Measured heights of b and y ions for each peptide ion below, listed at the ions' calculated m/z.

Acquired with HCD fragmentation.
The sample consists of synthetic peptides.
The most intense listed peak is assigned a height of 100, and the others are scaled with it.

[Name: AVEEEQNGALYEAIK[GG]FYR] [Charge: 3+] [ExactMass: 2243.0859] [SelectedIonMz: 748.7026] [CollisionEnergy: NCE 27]
m/e	INTENSITY	label
171.113	86	b2
175.119	34	y1
243.129	23	y3++
300.155	42	b3
338.182	27	y2
420.740	18	y5++
429.198	22	b4
456.259	12	y6++
485.251	62	y3
602.311	20	y8++
658.854	18	y9++
722.883	18	y11++
727.389	100	y4
779.904	29	y12++
840.473	63	y5
843.934	20	y13++
908.455	23	y14++
911.510	82	y6
972.976	20	y15++
1037.497	34	y16++
1040.552	82	y7
1203.616	81	y8
1316.700	33	y9
//

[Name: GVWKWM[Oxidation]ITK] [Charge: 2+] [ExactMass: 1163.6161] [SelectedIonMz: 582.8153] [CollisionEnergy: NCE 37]
m/e	INTENSITY	label
147.113	72	y1
157.097	39	b2
248.160	88	y2
329.179	1	b5++
343.176	20	b3
361.245	34	y3
402.697	4	b6++
411.731	10	y6++
459.239	1	b7++
471.271	7	b4
504.770	20	y7++
508.280	30	y4
554.305	4	y8++
657.351	15	b5
694.359	100	y5
804.386	12	b6
822.454	52	y6
917.470	5	b7
1008.534	22	y7
//

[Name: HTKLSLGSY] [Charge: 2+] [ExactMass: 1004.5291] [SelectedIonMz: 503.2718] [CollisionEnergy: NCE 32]
m/e	INTENSITY	label
182.081	100	y1
239.114	17	b2
269.113	39	y2
326.135	6	y3
340.708	2	b6++
367.209	4	b3
369.219	2	b7++
412.735	11	b8++
439.219	2	y4
480.293	7	b4
526.251	1	y5
567.325	7	b5
680.409	8	b6
737.430	10	b7
767.430	6	y7
824.462	8	b8
868.477	9	y8
//

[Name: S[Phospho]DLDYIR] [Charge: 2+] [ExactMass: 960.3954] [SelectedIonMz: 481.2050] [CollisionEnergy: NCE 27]
m/e	INTENSITY	label
175.119	15	y1
283.033	3	b2
288.203	13	y2
340.192	8	y5++
396.117	3	b3
451.266	50	y3
566.293	100	y4
679.377	23	y5
794.404	10	y6
//

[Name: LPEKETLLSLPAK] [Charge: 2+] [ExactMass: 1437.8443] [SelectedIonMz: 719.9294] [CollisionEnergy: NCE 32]
m/e	INTENSITY	label
147.113	18	y1
211.144	13	b2
218.150	8	y2
315.203	100	y3
340.187	9	b3
428.287	11	y4
468.282	6	b4
506.290	1	b9++
515.319	17	y5
550.340	19	y10++
597.324	8	b5
614.861	6	y11++
628.403	10	y6
663.387	92	y12++
698.372	8	b6
811.456	13	b7
842.535	23	y8
924.540	10	b8
971.577	34	y9
1011.572	21	b9
1099.672	26	y10
1124.656	20	b10
1228.715	19	y11
1325.767	4	y12
//

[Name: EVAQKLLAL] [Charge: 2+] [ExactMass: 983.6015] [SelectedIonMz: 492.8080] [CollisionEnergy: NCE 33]
m/e	INTENSITY	label
132.102	100	y1
203.139	75	y2
229.118	32	b2
300.155	4	b3
316.223	3	y3
335.200	3	b6++
428.214	6	b4
556.309	4	b5
557.402	35	y5
669.393	22	b6
685.461	11	y6
756.498	39	y7
782.477	10	b7
853.514	5	b8
//

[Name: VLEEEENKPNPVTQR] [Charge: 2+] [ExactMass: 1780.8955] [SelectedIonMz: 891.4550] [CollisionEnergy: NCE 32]
m/e	INTENSITY	label
175.119	6	y1
213.160	14	b2
303.178	3	y2
342.202	7	b3
404.225	11	y3
470.272	2	y8++
471.245	4	b4
503.294	2	y4
527.294	2	y9++
591.815	2	y10++
600.346	19	y5
656.336	4	y11++
714.389	5	y6
720.857	8	y12++
729.330	4	b6
785.379	13	y13++
811.442	100	y7
841.921	10	y14++
843.373	2	b7
939.537	13	y8
971.468	2	b8
1053.580	18	y9
1182.623	13	y10
1311.665	10	y11
1378.685	1	b12
1440.708	6	y12
1569.750	6	y13
//

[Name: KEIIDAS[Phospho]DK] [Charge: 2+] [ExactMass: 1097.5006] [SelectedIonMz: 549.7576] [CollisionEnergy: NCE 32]
m/e	INTENSITY	label
147.113	100	y1
258.145	43	b2
262.140	48	y2
371.229	78	b3
429.138	4	y3
484.313	43	b4
599.340	78	b5
615.202	17	y5
670.377	9	b6
728.286	22	y6
841.370	35	y7
952.402	17	b8
970.413	9	y8
//

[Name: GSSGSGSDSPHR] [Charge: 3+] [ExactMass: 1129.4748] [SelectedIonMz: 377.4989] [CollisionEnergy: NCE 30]
m/e	INTENSITY	label
145.061	63	b2
175.119	59	y1
205.119	44	y3++
248.635	22	y4++
312.178	30	y2
349.664	12	y6++
378.175	50	y7++
409.231	100	y3
421.691	22	y8++
496.263	65	y4
611.290	46	y5
698.322	27	y6
755.343	38	y7
842.375	12	y8
//